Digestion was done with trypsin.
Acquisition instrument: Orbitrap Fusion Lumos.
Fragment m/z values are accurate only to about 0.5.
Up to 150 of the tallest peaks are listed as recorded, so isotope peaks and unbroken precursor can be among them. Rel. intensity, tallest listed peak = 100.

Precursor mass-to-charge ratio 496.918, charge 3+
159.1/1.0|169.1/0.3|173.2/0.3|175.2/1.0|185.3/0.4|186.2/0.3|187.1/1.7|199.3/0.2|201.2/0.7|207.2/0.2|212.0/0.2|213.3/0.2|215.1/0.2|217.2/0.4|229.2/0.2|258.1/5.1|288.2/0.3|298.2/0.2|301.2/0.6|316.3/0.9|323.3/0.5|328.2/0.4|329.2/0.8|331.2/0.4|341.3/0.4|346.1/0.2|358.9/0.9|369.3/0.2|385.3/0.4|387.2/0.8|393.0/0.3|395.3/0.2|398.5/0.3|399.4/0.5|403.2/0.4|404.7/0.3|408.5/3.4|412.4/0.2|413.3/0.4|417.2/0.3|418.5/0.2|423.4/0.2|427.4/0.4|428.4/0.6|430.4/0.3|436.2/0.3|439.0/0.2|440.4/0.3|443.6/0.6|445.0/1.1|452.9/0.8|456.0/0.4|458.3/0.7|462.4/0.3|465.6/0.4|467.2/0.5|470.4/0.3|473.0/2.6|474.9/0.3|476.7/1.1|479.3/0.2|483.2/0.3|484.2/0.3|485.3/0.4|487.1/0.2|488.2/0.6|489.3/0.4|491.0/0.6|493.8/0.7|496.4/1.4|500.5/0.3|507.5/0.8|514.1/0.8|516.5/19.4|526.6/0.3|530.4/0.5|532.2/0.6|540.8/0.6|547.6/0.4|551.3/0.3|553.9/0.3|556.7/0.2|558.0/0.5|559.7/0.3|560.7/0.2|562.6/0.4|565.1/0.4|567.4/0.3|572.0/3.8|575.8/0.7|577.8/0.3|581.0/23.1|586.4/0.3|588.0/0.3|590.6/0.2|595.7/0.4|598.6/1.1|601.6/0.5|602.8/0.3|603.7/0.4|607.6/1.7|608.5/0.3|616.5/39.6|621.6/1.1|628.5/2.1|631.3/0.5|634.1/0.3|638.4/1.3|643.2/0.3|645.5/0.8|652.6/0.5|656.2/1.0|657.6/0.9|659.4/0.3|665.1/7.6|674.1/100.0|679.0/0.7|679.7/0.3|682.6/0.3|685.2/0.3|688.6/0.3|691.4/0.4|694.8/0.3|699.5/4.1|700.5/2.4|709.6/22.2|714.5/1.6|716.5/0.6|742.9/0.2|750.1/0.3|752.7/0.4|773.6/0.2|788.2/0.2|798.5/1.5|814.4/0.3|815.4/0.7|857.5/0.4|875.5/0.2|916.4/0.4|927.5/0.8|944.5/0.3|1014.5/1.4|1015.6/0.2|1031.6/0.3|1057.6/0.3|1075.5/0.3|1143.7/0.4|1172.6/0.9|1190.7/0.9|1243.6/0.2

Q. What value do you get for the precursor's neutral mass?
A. It is 1487.732 Da, since (m/z − 1.00728) × 3 gives that value.

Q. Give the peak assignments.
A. 408.5 y7 2+; 473.0 y8 2+ +E; 516.5 y9 2+ +S; 581.0 y10 2+ +E; 616.5 y11 2+ +A; 709.6 y13 2+ +AD; 258.1 b3 +AAD; 674.1 b7 or y12 2+

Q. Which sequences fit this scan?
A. AADAESEVASLNRR
Assignment confidence: high, 99%
Alternative assignments: none close